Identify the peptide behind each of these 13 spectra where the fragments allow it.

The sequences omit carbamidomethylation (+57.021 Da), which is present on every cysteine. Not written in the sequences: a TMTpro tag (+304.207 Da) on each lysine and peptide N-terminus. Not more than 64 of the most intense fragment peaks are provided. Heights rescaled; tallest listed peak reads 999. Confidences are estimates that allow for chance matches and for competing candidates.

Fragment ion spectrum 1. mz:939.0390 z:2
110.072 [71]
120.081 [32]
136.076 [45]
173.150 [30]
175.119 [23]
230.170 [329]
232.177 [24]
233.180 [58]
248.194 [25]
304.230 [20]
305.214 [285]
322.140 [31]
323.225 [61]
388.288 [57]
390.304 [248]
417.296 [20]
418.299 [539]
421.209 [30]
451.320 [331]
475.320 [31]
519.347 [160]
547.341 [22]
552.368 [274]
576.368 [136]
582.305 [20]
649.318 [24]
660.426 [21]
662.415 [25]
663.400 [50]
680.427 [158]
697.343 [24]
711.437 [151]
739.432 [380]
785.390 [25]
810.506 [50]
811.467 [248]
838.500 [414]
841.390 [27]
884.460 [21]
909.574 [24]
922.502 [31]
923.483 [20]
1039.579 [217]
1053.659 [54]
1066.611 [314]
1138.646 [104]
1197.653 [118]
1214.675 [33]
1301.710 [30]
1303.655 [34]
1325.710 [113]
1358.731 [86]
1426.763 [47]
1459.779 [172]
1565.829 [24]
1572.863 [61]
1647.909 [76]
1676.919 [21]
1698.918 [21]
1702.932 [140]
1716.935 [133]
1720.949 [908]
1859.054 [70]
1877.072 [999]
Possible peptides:
  ITGYVVEMQTK [99%]
Precursor error: +0.5 ppm
Explained intensity: 69%
Precursor neutral mass: 1876.063 Da
Interpreted peaks: imm Y 136.076; cleaved tag 305.214; int TGY 322.140; a1 390.304; b1 418.299; int TGYV 421.209; y1 451.320; b2 519.347; y2 552.368; b3 576.368; y3-H2O 662.415; y3-NH3 663.400; y3 680.427; a4 711.437; b4 739.432; a5 810.506; y4 811.467; b5 838.500; y5-H2O 922.502; y5-NH3 923.483; y6 1039.579; b7 1066.611; y7 1138.646; b8 1197.653; y8 1301.710; b9 1325.710; y9 1358.731; b10 1426.763; y10 1459.779; precursor 1877.072

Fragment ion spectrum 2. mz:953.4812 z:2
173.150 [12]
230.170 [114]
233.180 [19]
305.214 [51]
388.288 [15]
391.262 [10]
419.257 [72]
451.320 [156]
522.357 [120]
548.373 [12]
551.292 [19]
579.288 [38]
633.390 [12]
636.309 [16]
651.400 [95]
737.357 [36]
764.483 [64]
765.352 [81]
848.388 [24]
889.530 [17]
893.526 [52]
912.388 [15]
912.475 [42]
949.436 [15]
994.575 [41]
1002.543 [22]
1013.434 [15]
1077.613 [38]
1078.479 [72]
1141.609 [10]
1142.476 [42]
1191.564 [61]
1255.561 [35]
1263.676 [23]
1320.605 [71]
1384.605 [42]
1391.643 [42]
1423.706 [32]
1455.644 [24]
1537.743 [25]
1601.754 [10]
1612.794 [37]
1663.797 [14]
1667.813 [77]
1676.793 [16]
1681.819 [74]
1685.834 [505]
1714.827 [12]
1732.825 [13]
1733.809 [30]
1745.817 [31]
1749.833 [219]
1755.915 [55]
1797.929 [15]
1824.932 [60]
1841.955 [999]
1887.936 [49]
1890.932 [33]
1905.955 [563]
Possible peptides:
  NCGEM[Oxidation]TEIEAK [99%]
Precursor error: +0.5 ppm
Explained intensity: 44%
Precursor neutral mass: 1904.948 Da
Interpreted peaks: cleaved tag 305.214; a1 391.262; b1 419.257; y1 451.320; y2 522.357; a2 551.292; b2 579.288; y3-H2O 633.390; b3 636.309; y3 651.400; a4 737.357; y4 764.483; b4 765.352; b5-CH4SO 848.388; y5 893.526; b5 912.388; b6-CH4SO 949.436; y6 994.575; b6 1013.434; y7-CH4SO 1077.613; b7-CH4SO 1078.479; y7 1141.609; b7 1142.476; b8-CH4SO 1191.564; b8 1255.561; y9-CH4SO 1263.676; b9-CH4SO 1320.605; b9 1384.605; b10-CH4SO 1391.643; y10-CH4SO 1423.706; b10 1455.644; precursor 1905.955

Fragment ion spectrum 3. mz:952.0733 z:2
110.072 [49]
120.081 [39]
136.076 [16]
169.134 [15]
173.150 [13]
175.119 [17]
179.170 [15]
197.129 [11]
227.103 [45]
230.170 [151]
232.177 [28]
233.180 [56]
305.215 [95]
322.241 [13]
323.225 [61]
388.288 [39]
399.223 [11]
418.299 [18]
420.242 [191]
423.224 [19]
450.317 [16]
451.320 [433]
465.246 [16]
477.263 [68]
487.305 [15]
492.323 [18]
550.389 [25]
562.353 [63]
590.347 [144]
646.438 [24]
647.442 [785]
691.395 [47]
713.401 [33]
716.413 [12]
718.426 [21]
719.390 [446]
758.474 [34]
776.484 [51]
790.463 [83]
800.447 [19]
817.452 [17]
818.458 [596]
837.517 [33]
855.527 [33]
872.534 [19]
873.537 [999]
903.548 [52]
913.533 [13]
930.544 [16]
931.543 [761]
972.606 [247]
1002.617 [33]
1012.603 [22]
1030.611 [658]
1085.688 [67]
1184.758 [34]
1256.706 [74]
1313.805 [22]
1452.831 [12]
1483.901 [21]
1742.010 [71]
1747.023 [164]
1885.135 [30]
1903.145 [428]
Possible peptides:
  DGLEVIVPEPVK [99%]
Precursor error: -0.1 ppm
Explained intensity: 87%
Precursor neutral mass: 1902.132 Da
Interpreted peaks: int VP-CO 169.134; int VP 197.129; int PE 227.103; cleaved tag 305.215; int GLEV 399.223; b1 420.242; int VPEP 423.224; y1 451.320; b2 477.263; y2 550.389; a3 562.353; b3 590.347; y3 647.442; a4 691.395; b4 719.390; y4-H2O 758.474; y4 776.484; a5 790.463; b5-H2O 800.447; b5 818.458; y5-H2O 855.527; y5 873.537; a6 903.548; b6-H2O 913.533; b6 931.543; y6 972.606; a7 1002.617; b7-H2O 1012.603; b7 1030.611; y7 1085.688; y8 1184.758; b9 1256.706; y9 1313.805; b11 1452.831; y11 1483.901; precursor 1903.145

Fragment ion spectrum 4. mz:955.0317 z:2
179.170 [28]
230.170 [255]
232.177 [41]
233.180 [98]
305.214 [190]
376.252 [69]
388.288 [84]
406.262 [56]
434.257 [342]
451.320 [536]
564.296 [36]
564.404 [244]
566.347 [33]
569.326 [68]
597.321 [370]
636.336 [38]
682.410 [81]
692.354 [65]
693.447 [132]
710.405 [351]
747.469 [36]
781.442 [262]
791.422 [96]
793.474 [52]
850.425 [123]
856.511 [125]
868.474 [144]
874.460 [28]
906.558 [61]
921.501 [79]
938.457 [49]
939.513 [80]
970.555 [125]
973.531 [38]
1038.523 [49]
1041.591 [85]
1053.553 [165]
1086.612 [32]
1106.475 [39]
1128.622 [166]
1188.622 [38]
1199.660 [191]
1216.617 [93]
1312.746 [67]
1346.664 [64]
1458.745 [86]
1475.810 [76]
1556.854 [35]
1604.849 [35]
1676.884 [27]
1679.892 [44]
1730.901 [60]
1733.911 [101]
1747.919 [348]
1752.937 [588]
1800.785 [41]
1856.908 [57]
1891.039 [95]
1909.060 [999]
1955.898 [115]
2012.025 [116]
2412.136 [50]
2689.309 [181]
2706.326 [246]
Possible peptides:
  EYIASANYELK [99%]
Precursor error: -0.1 ppm
Explained intensity: 59%
Precursor neutral mass: 1908.049 Da
Interpreted peaks: cleaved tag 305.214; a1 406.262; b1 434.257; y1 451.320; y2 564.404; a2 569.326; b2 597.321; a3 682.410; y3 693.447; b3 710.405; b4 781.442; y4 856.511; b5 868.474; b6-H2O 921.501; b6 939.513; y5 970.555; y6 1041.591; b7 1053.553; y7 1128.622; a8 1188.622; y8 1199.660; b8 1216.617; y9 1312.746; b10 1458.745; y10 1475.810; precursor 1909.060

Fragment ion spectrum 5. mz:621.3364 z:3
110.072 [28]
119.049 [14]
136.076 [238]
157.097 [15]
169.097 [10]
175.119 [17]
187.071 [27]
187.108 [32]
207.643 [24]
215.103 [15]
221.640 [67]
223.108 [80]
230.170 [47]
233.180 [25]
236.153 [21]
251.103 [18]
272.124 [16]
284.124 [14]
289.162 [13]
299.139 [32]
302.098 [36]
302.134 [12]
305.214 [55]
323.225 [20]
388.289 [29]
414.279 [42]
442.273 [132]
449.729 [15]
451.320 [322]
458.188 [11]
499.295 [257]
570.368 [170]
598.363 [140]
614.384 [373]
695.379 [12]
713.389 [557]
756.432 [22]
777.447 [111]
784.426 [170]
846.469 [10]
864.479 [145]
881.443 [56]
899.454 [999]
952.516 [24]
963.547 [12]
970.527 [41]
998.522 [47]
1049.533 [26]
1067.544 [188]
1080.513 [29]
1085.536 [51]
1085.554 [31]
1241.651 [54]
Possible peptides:
  HGVDADVSYYK [99%]
Precursor error: +0.4 ppm
Explained intensity: 91%
Precursor neutral mass: 1860.987 Da
Interpreted peaks: imm H 110.072; imm Y 136.076; int GV 157.097; int VS-H2O 169.097; int DA 187.071; int VS 187.108; int VD 215.103; b1(2+) 221.640; int SY-CO 223.108; int SY 251.103; int GVD 272.124; int DVS-H2O 284.124; int DAD 302.098; int DVS 302.134; cleaved tag 305.214; a1 414.279; b1 442.273; y1 451.320; b2 499.295; a3 570.368; b3 598.363; y2 614.384; b4-H2O 695.379; b4 713.389; a5 756.432; y3 777.447; b5 784.426; y4-H2O 846.469; y4 864.479; b6-H2O 881.443; b6 899.454; y5 963.547; a7 970.527; b7 998.522; b8-H2O 1067.544; b8 1085.554

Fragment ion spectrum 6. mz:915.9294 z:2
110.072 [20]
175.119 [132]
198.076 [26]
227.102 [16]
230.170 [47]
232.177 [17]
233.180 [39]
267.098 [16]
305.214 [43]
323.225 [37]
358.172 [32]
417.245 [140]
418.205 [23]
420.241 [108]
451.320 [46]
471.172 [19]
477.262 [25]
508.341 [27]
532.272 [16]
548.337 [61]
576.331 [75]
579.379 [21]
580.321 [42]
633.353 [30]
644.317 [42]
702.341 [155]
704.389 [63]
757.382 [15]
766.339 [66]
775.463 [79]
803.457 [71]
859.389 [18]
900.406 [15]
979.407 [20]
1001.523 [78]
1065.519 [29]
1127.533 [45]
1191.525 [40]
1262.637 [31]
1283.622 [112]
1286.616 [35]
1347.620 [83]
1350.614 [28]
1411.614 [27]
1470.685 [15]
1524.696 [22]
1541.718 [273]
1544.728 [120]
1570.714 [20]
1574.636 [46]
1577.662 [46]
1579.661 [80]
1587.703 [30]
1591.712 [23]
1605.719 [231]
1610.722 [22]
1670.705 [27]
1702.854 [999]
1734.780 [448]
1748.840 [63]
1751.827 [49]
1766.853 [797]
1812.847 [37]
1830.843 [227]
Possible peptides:
  DGVGAVM[Oxidation]DSM[Oxidation]DLER [90%]
Precursor error: -1.0 ppm
Explained intensity: 28%
Precursor neutral mass: 1829.844 Da
Interpreted peaks: y1 175.119; cleaved tag 305.214; y3 417.245; b1 420.241; b2 477.262; y4 532.272; a3 548.337; b3 576.331; b4 633.353; y6-CH4SO 702.341; b5 704.389; y6 766.339; a6 775.463; b6 803.457; b8-CH4SO 1001.523; b8 1065.519; y11-CH4SO 1191.525; y13-CH4SO 1347.620; b11-CH4SO 1350.614; y13 1411.614; precursor 1830.843

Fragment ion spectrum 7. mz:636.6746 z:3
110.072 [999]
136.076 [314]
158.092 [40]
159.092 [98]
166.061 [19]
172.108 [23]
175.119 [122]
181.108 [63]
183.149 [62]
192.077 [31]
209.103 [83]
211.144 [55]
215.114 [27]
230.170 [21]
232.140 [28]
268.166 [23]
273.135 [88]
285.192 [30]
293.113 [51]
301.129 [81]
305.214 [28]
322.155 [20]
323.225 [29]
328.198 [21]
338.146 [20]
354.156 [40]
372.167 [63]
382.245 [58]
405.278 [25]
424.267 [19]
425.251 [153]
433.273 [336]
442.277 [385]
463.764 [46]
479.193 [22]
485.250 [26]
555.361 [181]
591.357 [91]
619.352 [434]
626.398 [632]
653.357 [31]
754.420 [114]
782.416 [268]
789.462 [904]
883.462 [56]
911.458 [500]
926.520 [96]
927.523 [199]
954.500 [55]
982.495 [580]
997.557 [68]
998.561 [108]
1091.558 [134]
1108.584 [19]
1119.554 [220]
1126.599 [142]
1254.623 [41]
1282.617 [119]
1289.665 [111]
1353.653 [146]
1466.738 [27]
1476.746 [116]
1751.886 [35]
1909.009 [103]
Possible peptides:
  QWYEAHYALPLGR [99%]
Precursor error: +0.3 ppm
Explained intensity: 90%
Precursor neutral mass: 1907.002 Da
Interpreted peaks: imm H 110.072; imm Y 136.076; y1-NH3 158.092; imm W 159.092; y1 175.119; int AH-CO 181.108; int LP-CO 183.149; int AH 209.103; int LP 211.144; y2-NH3 215.114; y2 232.140; int PLG 268.166; int HY-CO 273.135; int YE 293.113; int HY 301.129; cleaved tag 305.214; y3-NH3 328.198; int EAH 338.146; int AHY 372.167; a1 405.278; y4-H2O 424.267; y4-NH3 425.251; b1 433.273; y4 442.277; y8(2+) 463.764; int WYE 479.193; int HYAL 485.250; y5 555.361; a2 591.357; b2 619.352; y6 626.398; a3 754.420; b3 782.416; y7 789.462; a4 883.462; b4 911.458; y8 926.520; a5 954.500; b5 982.495; y9 997.557; a6 1091.558; y10-H2O 1108.584; b6 1119.554; y10 1126.599; a7 1254.623; b7 1282.617; y11 1289.665; b8 1353.653; b9 1466.738

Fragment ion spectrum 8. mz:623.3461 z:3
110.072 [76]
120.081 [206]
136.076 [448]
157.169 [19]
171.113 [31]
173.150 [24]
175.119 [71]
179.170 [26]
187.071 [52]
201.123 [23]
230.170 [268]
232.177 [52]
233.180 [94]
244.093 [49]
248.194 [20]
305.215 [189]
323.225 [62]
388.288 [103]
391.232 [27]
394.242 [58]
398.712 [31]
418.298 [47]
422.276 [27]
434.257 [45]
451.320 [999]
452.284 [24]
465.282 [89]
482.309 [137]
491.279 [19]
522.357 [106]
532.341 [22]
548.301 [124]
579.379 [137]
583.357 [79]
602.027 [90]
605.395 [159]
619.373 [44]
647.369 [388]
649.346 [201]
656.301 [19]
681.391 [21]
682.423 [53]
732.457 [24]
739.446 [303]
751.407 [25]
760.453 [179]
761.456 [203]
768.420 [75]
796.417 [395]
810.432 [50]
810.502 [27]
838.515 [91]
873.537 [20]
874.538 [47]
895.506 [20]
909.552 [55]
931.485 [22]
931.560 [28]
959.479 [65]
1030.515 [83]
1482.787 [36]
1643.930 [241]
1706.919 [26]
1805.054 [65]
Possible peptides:
  GETGFYAVGVTPPIR [98%]
Precursor error: +0.0 ppm
Explained intensity: 38%
Precursor neutral mass: 1867.016 Da
Interpreted peaks: imm F 120.081; imm Y 136.076; y1 175.119; cleaved tag 305.215; y4-NH3 465.282; y4 482.309; b2 491.279; y5 583.357; b4 649.346; y6 682.423; y7 739.446; a5 768.420; b5 796.417; y8 838.515; y9 909.552; a6 931.485; b6 959.479; b7 1030.515

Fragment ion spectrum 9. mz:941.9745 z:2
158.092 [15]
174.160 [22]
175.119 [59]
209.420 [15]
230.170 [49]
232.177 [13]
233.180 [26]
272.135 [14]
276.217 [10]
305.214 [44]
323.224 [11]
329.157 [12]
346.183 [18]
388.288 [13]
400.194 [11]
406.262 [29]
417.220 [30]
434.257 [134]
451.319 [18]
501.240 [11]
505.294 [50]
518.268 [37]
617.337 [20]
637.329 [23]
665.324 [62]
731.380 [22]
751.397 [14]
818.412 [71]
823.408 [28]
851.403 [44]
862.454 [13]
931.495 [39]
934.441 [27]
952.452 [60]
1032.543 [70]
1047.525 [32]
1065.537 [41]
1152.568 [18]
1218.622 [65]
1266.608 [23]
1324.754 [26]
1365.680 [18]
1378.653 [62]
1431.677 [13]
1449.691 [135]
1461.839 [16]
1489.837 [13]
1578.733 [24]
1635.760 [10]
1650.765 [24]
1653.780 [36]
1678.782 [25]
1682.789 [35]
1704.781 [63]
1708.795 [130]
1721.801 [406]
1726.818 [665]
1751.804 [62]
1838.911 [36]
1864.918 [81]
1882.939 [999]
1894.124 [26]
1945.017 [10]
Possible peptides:
  EACWTISNVTAGNR [99%]
Precursor error: +0.9 ppm
Explained intensity: 55%
Precursor neutral mass: 1881.934 Da
Interpreted peaks: y1-NH3 158.092; y1 175.119; y2-NH3 272.135; cleaved tag 305.214; y3-NH3 329.157; y3 346.183; y4-NH3 400.194; a1 406.262; y4 417.220; b1 434.257; y5-NH3 501.240; b2 505.294; y5 518.268; y6 617.337; a3 637.329; b3 665.324; y7 731.380; y8 818.412; a4 823.408; b4 851.403; y9 931.495; b5-H2O 934.441; b5 952.452; y10 1032.543; b6-H2O 1047.525; b6 1065.537; b7 1152.568; y11 1218.622; b8 1266.608; b9 1365.680; y12 1378.653; y13-H2O 1431.677; y13 1449.691; precursor 1882.939

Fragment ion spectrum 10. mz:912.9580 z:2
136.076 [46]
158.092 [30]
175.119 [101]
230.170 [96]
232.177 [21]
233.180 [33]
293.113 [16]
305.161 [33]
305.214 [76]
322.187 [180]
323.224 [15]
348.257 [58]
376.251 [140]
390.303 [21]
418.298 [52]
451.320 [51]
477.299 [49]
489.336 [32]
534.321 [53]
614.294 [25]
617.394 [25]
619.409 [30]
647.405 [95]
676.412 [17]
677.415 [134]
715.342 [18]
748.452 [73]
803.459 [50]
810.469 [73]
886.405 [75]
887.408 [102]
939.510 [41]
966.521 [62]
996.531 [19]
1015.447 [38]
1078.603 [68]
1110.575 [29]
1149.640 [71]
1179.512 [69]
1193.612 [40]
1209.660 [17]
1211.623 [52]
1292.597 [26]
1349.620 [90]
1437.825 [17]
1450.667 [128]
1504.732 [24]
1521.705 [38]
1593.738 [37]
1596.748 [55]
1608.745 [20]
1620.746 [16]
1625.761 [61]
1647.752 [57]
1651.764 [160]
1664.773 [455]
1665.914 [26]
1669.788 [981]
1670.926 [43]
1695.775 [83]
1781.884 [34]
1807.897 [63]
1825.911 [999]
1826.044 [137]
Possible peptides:
  ATGLYEGNTYEFR [99%]
Precursor error: -0.0 ppm
Explained intensity: 22%
Precursor neutral mass: 1823.901 Da
Interpreted peaks: imm Y 136.076; y1-NH3 158.092; y1 175.119; y2-NH3 305.161; cleaved tag 305.214; y2 322.187; a1 348.257; b1 376.251; b2 477.299; b3 534.321; y4 614.294; a4 619.409; b4 647.405; y5 715.342; b5 810.469; y7 886.405; b6 939.510; b7 996.531; y8 1015.447; b8 1110.575; b9-H2O 1193.612; b9 1211.623

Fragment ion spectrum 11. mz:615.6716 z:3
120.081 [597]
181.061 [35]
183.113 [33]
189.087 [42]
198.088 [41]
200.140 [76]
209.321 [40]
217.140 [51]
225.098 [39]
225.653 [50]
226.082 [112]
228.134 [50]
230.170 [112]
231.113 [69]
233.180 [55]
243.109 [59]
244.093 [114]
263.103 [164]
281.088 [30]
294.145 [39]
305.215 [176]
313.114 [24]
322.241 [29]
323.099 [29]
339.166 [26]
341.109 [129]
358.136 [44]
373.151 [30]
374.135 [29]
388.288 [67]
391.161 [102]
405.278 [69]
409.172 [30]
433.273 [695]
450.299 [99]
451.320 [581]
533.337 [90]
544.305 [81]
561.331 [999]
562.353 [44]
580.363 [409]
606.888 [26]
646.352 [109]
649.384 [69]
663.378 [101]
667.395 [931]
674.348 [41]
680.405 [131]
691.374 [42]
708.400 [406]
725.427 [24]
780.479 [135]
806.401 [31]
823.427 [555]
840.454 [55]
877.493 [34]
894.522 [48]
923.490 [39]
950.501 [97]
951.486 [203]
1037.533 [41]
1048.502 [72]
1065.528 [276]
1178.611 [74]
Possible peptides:
  QQFDQNLSEK [99%]
Precursor error: +0.2 ppm
Explained intensity: 81%
Precursor neutral mass: 1843.993 Da
Interpreted peaks: imm F 120.081; int NL-CO 200.140; int NL 228.134; int QN 243.109; int DQ 244.093; int FD 263.103; cleaved tag 305.215; int DQN 358.136; int QFD 391.161; a1 405.278; b1 433.273; y1 451.320; a2 533.337; b2-NH3 544.305; b2 561.331; y2-H2O 562.353; y2 580.363; y3-H2O 649.384; y3 667.395; a3 680.405; b3-NH3 691.374; b3 708.400; y4 780.479; b4-NH3 806.401; b4 823.427; y5-NH3 877.493; y5 894.522; a5 923.490; b5 951.486; a6 1037.533; b6-NH3 1048.502; b6 1065.528; b7 1178.611

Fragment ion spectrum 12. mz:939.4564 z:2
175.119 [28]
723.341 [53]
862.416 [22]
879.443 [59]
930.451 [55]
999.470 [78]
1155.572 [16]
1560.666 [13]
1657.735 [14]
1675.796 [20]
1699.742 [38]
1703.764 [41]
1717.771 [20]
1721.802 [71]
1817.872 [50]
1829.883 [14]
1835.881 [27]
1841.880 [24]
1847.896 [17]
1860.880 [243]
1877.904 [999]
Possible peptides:
  SQGSYGDRPSGGSYR [60%]
  another sequence or form [40%]
Precursor neutral mass: 1876.898 Da
Interpreted peaks: y1 175.119; y7 723.341; y8-NH3 862.416; y8 879.443; precursor-H2O(2+) 930.451; b7 999.470; b8 1155.572; precursor 1877.904

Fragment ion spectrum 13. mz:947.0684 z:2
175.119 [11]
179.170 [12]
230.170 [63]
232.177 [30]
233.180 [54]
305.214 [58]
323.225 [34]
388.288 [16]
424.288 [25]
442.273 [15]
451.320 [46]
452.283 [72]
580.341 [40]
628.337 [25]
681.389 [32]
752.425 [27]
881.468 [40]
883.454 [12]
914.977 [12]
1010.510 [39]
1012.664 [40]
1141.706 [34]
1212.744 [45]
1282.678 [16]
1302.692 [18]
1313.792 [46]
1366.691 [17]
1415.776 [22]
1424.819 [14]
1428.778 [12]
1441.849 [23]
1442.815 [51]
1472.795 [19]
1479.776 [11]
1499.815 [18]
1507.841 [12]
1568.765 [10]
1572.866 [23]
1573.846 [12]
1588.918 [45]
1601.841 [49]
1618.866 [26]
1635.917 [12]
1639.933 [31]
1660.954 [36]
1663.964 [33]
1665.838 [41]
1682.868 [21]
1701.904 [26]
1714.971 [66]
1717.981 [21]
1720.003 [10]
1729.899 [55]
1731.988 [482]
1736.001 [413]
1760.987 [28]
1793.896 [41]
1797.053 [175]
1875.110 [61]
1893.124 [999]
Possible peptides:
  FQTAEEKK [99%]
Precursor error: +1.8 ppm
Explained intensity: 43%
Precursor neutral mass: 1892.122 Da
Interpreted peaks: cleaved tag 305.214; a1 424.288; y1 451.320; b1 452.283; b2 580.341; b3 681.389; b4 752.425; b5 881.468; b6 1010.510; y3 1012.664; y4 1141.706; y5 1212.744; y6 1313.792; y7 1441.849; b7 1442.815; precursor 1893.124

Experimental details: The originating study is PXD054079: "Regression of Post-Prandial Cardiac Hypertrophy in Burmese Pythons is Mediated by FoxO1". The sample under study is from Python bivittatus. Protein digestion was performed with trypsin. Which instrument? Q Exactive HF-X. These are deconvoluted peaks, so an ion of higher charge, the precursor included, can appear at its 1+ m/z.